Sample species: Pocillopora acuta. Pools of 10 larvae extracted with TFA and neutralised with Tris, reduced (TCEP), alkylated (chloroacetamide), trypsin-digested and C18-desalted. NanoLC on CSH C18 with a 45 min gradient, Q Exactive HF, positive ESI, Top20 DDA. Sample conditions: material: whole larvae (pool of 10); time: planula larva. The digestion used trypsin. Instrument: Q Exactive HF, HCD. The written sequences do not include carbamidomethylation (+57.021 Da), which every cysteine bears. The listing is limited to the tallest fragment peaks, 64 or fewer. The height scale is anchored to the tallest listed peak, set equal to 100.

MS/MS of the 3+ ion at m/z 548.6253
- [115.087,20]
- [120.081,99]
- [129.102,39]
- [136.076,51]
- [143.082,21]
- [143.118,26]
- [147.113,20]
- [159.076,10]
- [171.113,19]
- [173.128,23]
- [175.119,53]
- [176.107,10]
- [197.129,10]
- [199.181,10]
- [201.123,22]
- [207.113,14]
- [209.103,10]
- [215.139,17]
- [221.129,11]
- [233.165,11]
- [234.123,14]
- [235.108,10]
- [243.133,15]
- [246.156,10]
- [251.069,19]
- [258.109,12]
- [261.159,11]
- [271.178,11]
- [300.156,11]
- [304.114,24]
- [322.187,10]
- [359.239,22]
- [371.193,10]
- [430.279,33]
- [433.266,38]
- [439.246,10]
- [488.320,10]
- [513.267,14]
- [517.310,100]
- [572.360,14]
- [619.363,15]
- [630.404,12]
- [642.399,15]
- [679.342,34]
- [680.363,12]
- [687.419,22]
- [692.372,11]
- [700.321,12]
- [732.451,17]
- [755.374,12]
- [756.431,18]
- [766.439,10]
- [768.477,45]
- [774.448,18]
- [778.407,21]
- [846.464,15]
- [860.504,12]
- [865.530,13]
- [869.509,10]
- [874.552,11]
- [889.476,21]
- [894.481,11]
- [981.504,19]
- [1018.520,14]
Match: AAAGELLEDSGLSALAR
Estimated confidence: near certain
Mods: none; Chemical formula: C69H118N20O26; Precursor mass error: +0.9 ppm; Share of listed intensity explained: 32%; Backbone bonds with an ion: 11 of 16; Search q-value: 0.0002; Order not shown by the fragments: A3-L6, G11-L12
Matched peaks:
- [115.087,20] [a2]
- [120.081,99] [?]
- [129.102,39] [?]
- [136.076,51] [?]
- [143.082,21] [b2]
- [143.118,26] [?]
- [147.113,20] [?]
- [159.076,10] [?]
- [171.113,19] [?]
- [173.128,23] [?]
- [175.119,53] [y1]
- [176.107,10] [?]
- [197.129,10] [?]
- [199.181,10] [?]
- [201.123,22] [?]
- [207.113,14] [?]
- [209.103,10] [?]
- [215.139,17] [?]
- [221.129,11] [?]
- [233.165,11] [?]
- [234.123,14] [?]
- [235.108,10] [?]
- [243.133,15] [?]
- [246.156,10] [y2]
- [251.069,19] [?]
- [258.109,12] [int AGE]
- [261.159,11] [?]
- [271.178,11] [?]
- [300.156,11] [int GEL]
- [304.114,24] [?]
- [322.187,10] [?]
- [359.239,22] [y3]
- [371.193,10] [int AGEL]
- [430.279,33] [y4]
- [433.266,38] [?]
- [439.246,10] [?]
- [488.320,10] [?]
- [513.267,14] [b6]
- [517.310,100] [y5]
- [572.360,14] [?]
- [619.363,15] [?]
- [630.404,12] [?]
- [642.399,15] [?]
- [679.342,34] [?]
- [680.363,12] [?]
- [687.419,22] [y7]
- [692.372,11] [?]
- [700.321,12] [?]
- [732.451,17] [?]
- [755.374,12] [?]
- [756.431,18] [y8-H2O]
- [766.439,10] [?]
- [768.477,45] [?]
- [774.448,18] [y8]
- [778.407,21] [y16-NH3++]
- [846.464,15] [?]
- [860.504,12] [?]
- [865.530,13] [?]
- [869.509,10] [?]
- [874.552,11] [?]
- [889.476,21] [y9]
- [894.481,11] [?]
- [981.504,19] [?]
- [1018.520,14] [y10]